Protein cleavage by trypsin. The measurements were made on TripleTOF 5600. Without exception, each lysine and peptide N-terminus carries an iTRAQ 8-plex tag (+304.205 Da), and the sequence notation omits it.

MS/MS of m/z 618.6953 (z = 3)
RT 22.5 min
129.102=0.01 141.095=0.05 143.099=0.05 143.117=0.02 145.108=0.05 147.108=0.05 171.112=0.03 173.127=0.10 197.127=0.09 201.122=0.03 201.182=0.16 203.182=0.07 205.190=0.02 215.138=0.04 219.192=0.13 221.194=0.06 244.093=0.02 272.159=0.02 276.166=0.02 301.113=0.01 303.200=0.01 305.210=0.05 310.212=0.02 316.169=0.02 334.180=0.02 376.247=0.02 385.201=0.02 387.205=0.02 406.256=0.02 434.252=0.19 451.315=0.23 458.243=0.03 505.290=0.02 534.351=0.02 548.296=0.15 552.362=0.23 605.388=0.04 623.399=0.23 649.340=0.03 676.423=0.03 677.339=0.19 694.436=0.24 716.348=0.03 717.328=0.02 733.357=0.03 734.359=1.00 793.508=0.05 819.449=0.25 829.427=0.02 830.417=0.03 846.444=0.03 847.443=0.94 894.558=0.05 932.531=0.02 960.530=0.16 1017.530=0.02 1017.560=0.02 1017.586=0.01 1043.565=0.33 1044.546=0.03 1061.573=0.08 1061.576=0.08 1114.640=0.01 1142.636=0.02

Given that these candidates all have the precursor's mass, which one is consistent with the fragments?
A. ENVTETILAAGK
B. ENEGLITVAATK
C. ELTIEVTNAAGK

B, peptide ENEGLITVAATK.

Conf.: 99%
Assignments: b4 at 734.359, b5 at 847.443, b7-H2O at 1043.565, a5 at 819.449, y4 at 694.436, y2 at 552.362, y3 at 623.399, y1 at 451.315, b3 at 677.339, b1 at 434.252, b6 at 960.530, b2 at 548.296, int TV-CO at 173.127, int IT-H2O at 197.127, b7 at 1061.576, cleaved tag at 305.210, y5 at 793.508, y6 at 894.558, int IT at 215.138, y3-H2O at 605.388, y4-H2O at 676.423, a3 at 649.340, b7-NH3 at 1044.546, b4-H2O at 716.348, int GL at 171.112, b5-NH3 at 830.417, int TV at 201.122, int TVA at 272.159, y2-H2O at 534.351, b4-NH3 at 717.328, a6 at 932.531, int NE at 244.093, b5-H2O at 829.427, int GL-CO at 143.117, b8-H2O at 1142.636, a1 at 406.256, y3-H2O++ at 303.200, int NEG at 301.113